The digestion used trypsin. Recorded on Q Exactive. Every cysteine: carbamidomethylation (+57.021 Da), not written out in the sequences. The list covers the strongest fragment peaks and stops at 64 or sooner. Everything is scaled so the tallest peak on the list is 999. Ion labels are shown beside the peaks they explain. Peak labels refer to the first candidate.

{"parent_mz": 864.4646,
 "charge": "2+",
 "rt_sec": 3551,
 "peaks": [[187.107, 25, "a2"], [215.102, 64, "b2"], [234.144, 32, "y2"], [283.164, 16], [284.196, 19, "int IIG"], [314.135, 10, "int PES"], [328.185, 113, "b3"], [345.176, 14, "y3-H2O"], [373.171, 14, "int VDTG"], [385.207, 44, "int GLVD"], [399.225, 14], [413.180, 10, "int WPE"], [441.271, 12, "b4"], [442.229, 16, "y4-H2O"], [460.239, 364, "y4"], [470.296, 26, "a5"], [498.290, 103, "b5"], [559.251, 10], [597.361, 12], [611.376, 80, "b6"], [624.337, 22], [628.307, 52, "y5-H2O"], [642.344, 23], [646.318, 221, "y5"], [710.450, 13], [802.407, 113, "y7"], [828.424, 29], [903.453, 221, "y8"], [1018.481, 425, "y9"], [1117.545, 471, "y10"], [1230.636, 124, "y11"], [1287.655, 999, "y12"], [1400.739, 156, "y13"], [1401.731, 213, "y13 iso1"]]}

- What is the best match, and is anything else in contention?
  DVIIGLVDTGVWPESK [confident, 99%]